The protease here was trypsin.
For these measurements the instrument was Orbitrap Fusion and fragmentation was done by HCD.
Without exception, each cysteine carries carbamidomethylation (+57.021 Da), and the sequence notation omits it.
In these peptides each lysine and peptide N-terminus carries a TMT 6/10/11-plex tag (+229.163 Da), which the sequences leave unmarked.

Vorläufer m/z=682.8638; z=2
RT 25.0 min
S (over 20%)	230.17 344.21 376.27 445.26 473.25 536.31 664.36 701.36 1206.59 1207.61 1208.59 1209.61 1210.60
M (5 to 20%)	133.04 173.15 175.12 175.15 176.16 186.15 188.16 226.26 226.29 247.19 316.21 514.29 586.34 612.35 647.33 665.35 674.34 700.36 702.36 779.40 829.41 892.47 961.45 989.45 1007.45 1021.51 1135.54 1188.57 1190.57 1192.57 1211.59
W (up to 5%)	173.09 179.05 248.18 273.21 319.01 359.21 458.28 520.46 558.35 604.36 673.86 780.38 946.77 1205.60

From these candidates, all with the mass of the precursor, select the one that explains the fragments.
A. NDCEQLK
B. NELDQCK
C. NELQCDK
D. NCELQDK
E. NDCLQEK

NELDQCK (B). b and y ions with a match: 4 for A, 12 for B, 8 for C, 4 for D and 4 for E.

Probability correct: 99%
Ion assignments: 230.17 = cleaved tag; 701.36 = b4; 473.25 = b2; 664.36 = y3; 344.21 = b1; 376.27 = y1; 445.26 = a2; 536.31 = y2; 779.40 = y4; 892.47 = y5; 586.34 = b3; 674.34 = precursor-17^2; 647.33 = y3-17; 829.41 = b5; 989.45 = b6; 1021.51 = y6; 316.21 = a1; 133.04 = immonium C(cam); 961.45 = a6; 558.35 = a3; 673.86 = precursor-18^2